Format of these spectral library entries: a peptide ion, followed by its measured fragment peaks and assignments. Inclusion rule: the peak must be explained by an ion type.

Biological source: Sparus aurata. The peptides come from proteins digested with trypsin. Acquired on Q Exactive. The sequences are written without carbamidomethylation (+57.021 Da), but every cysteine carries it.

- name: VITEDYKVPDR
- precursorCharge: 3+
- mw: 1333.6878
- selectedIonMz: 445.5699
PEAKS
pk 102.055 24 "immonium E"
pk 136.075 69 "immonium Y"
pk 175.118 69 "y1"
pk 185.164 100 "a2"
pk 213.159 16 "b2"
pk 346.123 37 "TED internal"
pk 387.197 71 "y3"
pk 389.214 16 "y6++"
pk 486.265 57 "y4"
pk 511.250 12 "y8++"
pk 561.772 43 "y9++"
pk 614.359 33 "y5"
pk 618.315 9 "y10++"
pk 777.422 27 "y6"
pk 892.448 32 "y7"
pk 1021.490 9 "y8"
$$$$
Probability: 99%

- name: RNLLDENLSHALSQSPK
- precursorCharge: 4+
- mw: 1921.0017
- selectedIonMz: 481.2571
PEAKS
pk 147.112 20 "y1"
pk 157.133 13 "AL-CO internal"
pk 173.127 9 "LS-CO internal"
pk 185.127 5 "AL internal"
pk 199.179 17 "LL-CO internal"
pk 200.138 11 "NL-CO internal"
pk 201.122 8 "LS internal"
pk 209.102 7 "HA internal"
pk 217.081 8 "DE-CO internal"
pk 225.097 10 "SH internal"
pk 226.153 7 "y2-H2O"
pk 227.174 7 "LL internal"
pk 228.133 7 "NL internal"
pk 229.117 6 "LD internal"
pk 244.164 31 "y2"
pk 245.075 13 "DE internal"
pk 271.149 37 "b2"
pk 331.195 18 "y3"
pk 356.238 50 "a3"
pk 359.117 7 "DEN internal"
pk 384.233 100 "b3"
pk 434.235 14 "y8++"
pk 469.322 8 "a4"
pk 477.751 11 "y9++"
pk 497.316 17 "b4"
pk 534.292 7 "y10++"
pk 546.284 14 "y5"
pk 591.313 10 "y11++"
pk 612.342 30 "b5"
pk 646.828 6 "y12-H2O++"
pk 659.367 12 "y6"
pk 704.837 8 "y13-NH3++"
pk 713.344 14 "y13++"
pk 730.404 22 "y7"
pk 741.385 6 "b6"
pk 867.462 12 "y8"
pk 954.493 13 "y9"
$$$$
Probability: 99%

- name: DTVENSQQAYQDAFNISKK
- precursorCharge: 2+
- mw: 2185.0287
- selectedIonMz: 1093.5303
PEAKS
pk 189.086 16 "a2"
pk 199.070 39 "b2-H2O"
pk 201.122 13 "TV internal"
pk 216.097 16 "SQ internal"
pk 216.133 32 "SK internal"
pk 217.081 45 "b2"
pk 229.117 32 "VE internal"
pk 275.205 17 "y2"
pk 298.138 98 "b3-H2O"
pk 316.148 24 "b3"
pk 362.238 85 "y3"
pk 445.192 33 "b4"
pk 475.322 14 "y4"
pk 589.365 56 "y5"
pk 628.257 15 "b6-H2O"
pk 646.264 28 "b6"
pk 736.432 32 "y6"
pk 762.380 16 "y13-NH3++"
pk 774.322 14 "b7"
pk 807.468 56 "y7"
pk 814.401 21 "y14++"
pk 871.424 32 "y15++"
pk 902.379 24 "b8"
pk 922.495 43 "y8"
pk 927.439 23 "y16-NH3++"
pk 935.944 17 "y16++"
pk 973.424 17 "b9"
pk 1033.530 17 "y9-NH3"
pk 1050.550 50 "y9"
pk 1213.614 100 "y10"
pk 1267.627 14 "y11-NH3"
pk 1284.655 87 "y11"
pk 1395.689 33 "y12-NH3"
pk 1412.707 41 "y12"
pk 1540.774 21 "y13"
pk 1627.797 42 "y14"
pk 1741.842 27 "y15"
$$$$
Probability: 90%

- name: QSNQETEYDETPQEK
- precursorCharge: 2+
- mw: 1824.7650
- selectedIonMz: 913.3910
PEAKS
pk 129.102 12 "y1-H2O"
pk 130.086 6 "y1-NH3"
pk 147.112 10 "y1"
pk 188.102 6 "a2"
pk 198.086 8 "b2-H2O"
pk 199.070 8 "b2-NH3"
pk 216.097 12 "b2"
pk 226.117 18 "PQ internal"
pk 231.096 5 "ET internal"
pk 243.108 9 "NQ internal"
pk 258.108 7 "QE internal"
pk 258.143 8 "y2-H2O"
pk 276.154 14 "y2"
pk 312.129 12 "b3-H2O"
pk 313.114 14 "b3-NH3"
pk 327.164 5 "TPQ internal"
pk 330.139 21 "b3"
pk 355.160 15 "PQE internal"
pk 386.203 6 "y3-H2O"
pk 404.213 5 "y3"
pk 440.187 4 "b4-H2O"
pk 441.172 17 "b4-NH3"
pk 483.254 7 "y4-H2O"
pk 501.264 100 "y4"
pk 569.230 8 "b5-H2O"
pk 570.213 11 "b5-NH3"
pk 602.313 24 "y5"
pk 671.261 7 "b6-NH3"
pk 731.358 10 "y6"
pk 846.380 20 "y7"
pk 904.382 27 "parent-H2O++"
pk 1009.444 22 "y8"
pk 1077.412 7 "b9-H2O"
pk 1138.487 18 "y9"
pk 1239.530 28 "y10"
pk 1368.578 15 "y11"
pk 1479.612 6 "y12-NH3"
pk 1496.630 6 "y12"
$$$$
Probability: 99%

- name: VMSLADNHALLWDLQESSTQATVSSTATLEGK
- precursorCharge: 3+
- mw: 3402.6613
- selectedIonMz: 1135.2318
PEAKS
pk 242.148 19 "LQ internal"
pk 258.107 17 "QE internal"
pk 315.164 19 "y3-H2O"
pk 318.145 11 "b3"
pk 333.175 19 "y3"
pk 357.175 15 "DLQ internal"
pk 415.195 12 "LWD internal"
pk 446.259 22 "y4"
pk 547.306 23 "y5"
pk 618.344 16 "y6"
pk 719.389 13 "y7"
pk 733.856 21 "b13++"
pk 734.354 24 "b13++ isotope"
pk 806.417 45 "y8"
pk 893.451 91 "y9"
pk 939.430 31 "b9"
pk 992.520 39 "y10"
pk 1052.514 47 "b10"
pk 1093.567 76 "y11"
pk 1146.600 13 "y12-H2O"
pk 1164.604 68 "y12"
pk 1165.601 100 "b11"
pk 1275.641 11 "y13-NH3"
pk 1292.656 21 "y13"
pk 1351.683 28 "b12"
pk 1393.707 18 "y14"
pk 1466.711 30 "b13"
pk 1478.716 11 "y28-NH3++"
pk 1480.737 11 "y15"
pk 1567.768 23 "y16"
pk 1579.769 28 "b14"
pk 1696.812 14 "y17"
pk 1707.835 17 "b15"
pk 1906.885 13 "b17-NH3"
$$$$
Probability: 99%

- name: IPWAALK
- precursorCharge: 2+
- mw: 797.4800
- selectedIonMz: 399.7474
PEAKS
pk 70.066 65 "immonium P"
pk 84.081 9 "immonium K-NH3"
pk 86.097 100 "immonium L/I"
pk 129.102 12 "y1-H2O"
pk 130.086 7 "y1-NH3"
pk 147.112 12 "y1"
pk 159.091 3 "immonium W"
pk 183.148 3 "a2"
pk 211.143 3 "b2"
pk 260.196 4 "y2"
pk 329.159 4 "WAA internal"
pk 331.233 3 "y3"
pk 343.204 33 "y6++"
pk 355.175 6 "PWA internal"
pk 402.269 9 "y4"
pk 426.211 9 "PWAA internal"
pk 511.301 2 "a5"
pk 539.295 3 "b5"
pk 588.348 9 "y5"
pk 685.400 8 "y6"
$$$$
Probability: 99%